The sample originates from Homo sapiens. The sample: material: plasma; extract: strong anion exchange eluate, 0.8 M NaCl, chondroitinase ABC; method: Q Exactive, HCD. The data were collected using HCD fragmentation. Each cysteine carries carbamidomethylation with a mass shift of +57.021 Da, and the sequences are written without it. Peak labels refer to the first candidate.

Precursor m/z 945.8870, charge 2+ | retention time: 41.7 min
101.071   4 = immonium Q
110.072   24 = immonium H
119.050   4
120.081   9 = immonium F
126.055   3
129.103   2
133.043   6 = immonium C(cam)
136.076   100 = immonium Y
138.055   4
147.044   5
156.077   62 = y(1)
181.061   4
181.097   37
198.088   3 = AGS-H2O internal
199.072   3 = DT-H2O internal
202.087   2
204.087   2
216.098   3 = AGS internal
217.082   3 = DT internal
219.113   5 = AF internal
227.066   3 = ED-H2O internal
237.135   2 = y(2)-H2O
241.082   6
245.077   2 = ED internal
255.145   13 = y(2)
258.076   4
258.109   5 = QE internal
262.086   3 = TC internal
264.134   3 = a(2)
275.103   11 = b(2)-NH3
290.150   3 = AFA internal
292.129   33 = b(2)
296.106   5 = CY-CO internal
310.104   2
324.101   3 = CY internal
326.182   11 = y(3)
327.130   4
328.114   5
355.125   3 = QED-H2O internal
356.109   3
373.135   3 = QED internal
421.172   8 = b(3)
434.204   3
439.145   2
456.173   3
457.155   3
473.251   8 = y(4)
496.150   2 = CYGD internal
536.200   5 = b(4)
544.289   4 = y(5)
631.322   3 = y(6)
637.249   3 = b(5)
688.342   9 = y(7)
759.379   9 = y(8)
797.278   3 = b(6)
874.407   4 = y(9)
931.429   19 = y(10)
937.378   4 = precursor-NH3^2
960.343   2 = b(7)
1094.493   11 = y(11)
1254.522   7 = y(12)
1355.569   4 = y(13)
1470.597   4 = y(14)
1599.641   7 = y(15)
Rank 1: YQEDTCYGDAGSAFAVH [0.99]
PTMs: only the fixed ones
Molecular formula: C81H111N21O30S
Theoretical neutral mass: 1889.7526 Da
Matched intensity: 82%
Cleavages seen: 15 of 16
Measured neutral mass: 1889.759 Da
Order not fixed by the main ion series: Y1-Q2